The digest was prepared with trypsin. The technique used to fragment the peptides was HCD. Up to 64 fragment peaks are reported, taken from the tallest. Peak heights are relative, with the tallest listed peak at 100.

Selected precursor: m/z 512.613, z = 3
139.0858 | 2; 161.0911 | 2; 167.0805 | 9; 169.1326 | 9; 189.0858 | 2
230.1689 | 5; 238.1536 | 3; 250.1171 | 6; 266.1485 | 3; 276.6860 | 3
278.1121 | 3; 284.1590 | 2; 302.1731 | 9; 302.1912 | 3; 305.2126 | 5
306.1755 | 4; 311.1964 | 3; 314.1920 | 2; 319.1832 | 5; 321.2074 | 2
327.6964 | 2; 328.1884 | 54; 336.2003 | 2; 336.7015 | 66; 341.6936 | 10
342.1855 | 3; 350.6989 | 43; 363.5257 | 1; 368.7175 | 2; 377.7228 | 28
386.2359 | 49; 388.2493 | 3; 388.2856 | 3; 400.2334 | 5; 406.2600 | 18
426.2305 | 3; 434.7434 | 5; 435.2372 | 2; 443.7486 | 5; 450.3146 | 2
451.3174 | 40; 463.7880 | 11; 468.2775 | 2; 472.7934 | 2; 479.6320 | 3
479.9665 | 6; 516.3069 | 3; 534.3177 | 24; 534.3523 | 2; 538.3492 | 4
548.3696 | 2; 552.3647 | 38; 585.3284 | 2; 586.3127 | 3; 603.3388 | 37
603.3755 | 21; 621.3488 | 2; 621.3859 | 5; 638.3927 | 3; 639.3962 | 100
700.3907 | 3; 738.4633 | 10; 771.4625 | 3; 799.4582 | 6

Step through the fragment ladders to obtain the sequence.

Precursor: m/z 512.613; charge: 3+; neutral mass: 1534.817 Da.

We read the y series from the C-terminus, starting from water plus a proton (19.018):
y1 451.3174: +432.2996 = K(+304.21)
y2 552.3647: +101.0473 = T
y3 639.3962: +87.0315 = S
y4 738.4633: +99.0671 = V
Last y ion to whole peptide (MH+): 797.36 = a gap, left open

The b-ion series, read from the N-terminus, with a start of 1.007 (one proton):
b1 406.2600: +405.2527 = T with the terminal +304.21
b2 534.3177: +128.0577 = Q

From b 534.3177, y 738.4633 and the neutral mass: 264.05 = a gap, left open

What the steps support is (+304.21)-TQ[gap 264.05]VSTK(+304.21); they leave the rest open.

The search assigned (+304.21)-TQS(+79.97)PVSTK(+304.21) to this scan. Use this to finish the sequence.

264.05: S(+79.97)P, 264.051 by calculation
The peptide's calculated mass is 1534.825 Da.

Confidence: 0.99
Marked peaks:
ST-CO internal	161.0911
ST internal	189.0858
PVS-H2O internal	266.1485
y2++	276.6860
PVS internal	284.1590
tag ion	305.2126
y3-H2O++	311.1964
b1+	406.2600
y1+	451.3174
b2-H2O+	516.3069
b2+	534.3177
y2-H2O+	534.3523
y2+	552.3647
b3-H3PO4+	603.3388
y3-H2O+	621.3859
y3+	639.3962
b4-H3PO4+	700.3907
y4+	738.4633
b5-H3PO4+	799.4582